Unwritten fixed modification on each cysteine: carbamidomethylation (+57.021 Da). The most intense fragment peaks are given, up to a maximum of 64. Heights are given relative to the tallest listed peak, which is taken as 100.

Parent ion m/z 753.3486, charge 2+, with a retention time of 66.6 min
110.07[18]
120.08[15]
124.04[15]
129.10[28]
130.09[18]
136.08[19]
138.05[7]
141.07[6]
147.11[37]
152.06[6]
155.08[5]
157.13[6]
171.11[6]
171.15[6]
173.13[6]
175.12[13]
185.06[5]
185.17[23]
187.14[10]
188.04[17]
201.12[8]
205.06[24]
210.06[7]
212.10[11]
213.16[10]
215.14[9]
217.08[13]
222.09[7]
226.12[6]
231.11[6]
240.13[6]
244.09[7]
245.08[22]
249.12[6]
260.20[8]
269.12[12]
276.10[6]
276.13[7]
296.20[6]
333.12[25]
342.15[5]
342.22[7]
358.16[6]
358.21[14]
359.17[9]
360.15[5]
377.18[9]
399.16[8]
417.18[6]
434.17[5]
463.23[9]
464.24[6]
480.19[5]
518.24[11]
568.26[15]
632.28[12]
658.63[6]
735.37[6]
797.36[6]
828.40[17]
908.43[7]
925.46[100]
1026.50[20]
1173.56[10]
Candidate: GM[Oxidation]QFTPPVNCPNK
Match probability: 0.99
Lower-ranked matches: nothing close
Mods: oxidation on M2
Chemical formula: C64H100N18O20S2
Calculated monoisotopic mass: 1504.6803 Da
Precursor error: +1.6 ppm
Matched intensity: 56%
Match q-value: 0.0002
Source protein: DNA replication licensing factor MCM7 (mcm-7, O16297)
Protein positions: 210-222
Order not fixed by the main ion series: G1-M2, P7-V8, P11-N12
Annotated peaks:
120.08	Imm-F
129.10	y1-H2O+
130.09	y1-NH3+
141.07	b2-CH4SO+
147.11	y1+
205.06	b2+
212.10	internal-PN
231.11	internal-FT-H2O
249.12	internal-FT
269.12	b3-CH4SO+
276.10	internal-M[Oxidation]Q
276.13	internal-QF
333.12	b3+
358.21	y3+
359.17	internal-QFT-H2O
377.18	internal-QFT
463.23	y8++
480.19	b4+
518.24	y4+
568.26	internal-PPVNC
632.28	y5+
828.40	y7+
908.43	y8-NH3+
925.46	y8+
1026.50	y9+
1173.56	y10+

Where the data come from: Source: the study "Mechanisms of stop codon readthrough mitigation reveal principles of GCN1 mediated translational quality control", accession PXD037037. The study's record names Caenorhabditis elegans and Homo sapiens. The peptides result from digestion with trypsin. MS2 spectra: HCD, acquired on Q Exactive HF.